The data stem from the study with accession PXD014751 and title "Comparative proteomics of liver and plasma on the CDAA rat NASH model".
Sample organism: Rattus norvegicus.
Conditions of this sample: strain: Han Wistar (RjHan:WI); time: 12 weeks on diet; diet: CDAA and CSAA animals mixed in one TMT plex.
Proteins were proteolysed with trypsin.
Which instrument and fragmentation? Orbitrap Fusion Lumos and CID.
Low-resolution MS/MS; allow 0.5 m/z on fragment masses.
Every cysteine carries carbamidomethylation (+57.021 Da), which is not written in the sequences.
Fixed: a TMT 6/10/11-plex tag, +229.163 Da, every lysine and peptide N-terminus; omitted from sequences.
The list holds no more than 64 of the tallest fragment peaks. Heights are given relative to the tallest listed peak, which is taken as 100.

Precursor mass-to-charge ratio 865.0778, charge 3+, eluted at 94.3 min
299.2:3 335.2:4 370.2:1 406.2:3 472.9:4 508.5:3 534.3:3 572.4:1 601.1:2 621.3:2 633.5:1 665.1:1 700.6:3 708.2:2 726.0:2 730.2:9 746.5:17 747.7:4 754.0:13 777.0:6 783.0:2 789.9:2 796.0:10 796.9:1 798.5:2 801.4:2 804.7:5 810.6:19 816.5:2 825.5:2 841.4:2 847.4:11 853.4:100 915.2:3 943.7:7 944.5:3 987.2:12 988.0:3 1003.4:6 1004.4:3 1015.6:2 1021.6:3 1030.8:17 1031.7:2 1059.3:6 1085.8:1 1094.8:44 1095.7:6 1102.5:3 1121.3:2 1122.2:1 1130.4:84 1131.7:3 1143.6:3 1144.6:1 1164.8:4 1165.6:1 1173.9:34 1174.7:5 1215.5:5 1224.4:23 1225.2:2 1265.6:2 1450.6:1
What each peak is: 335.2: y3; 406.2: y4; 534.3: y6; 621.3: y7; 1003.4: y11; 1102.5: y12; 1265.6: y13; 1450.6: y15; 726.0: y15 2+; 789.9: y16 2+; 1015.6: b8; 1143.6: b9; 746.5: b12 2+; 796.0: b13 2+; 915.2: b15 2+; 943.7: b16 2+; 987.2: b17 2+; 1030.8: b18 2+; 1059.3: b19 2+; 1094.8: b20 2+; 1130.4: b21 2+; 1173.9: b22 2+; 1224.4: b23 2+; 1021.6: b18-H2O 2+; 1004.4: y11 isotope; 1144.6: b9 isotope
Hits:
- AVANCQAAQGQYVHTGSSGAASTQ | 99%
Molecular formula: C103[13C]4H170N33[15N]O39S
Error: -2.9 ppm
Explained intensity: 55%
Backbone bonds with an ion: 14 of 23
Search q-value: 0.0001
Taxon: Rattus norvegicus
Cleavage: one end was not made by the enzyme
Residues the ladder does not order: A1-A8, G10-Q11, H14-T15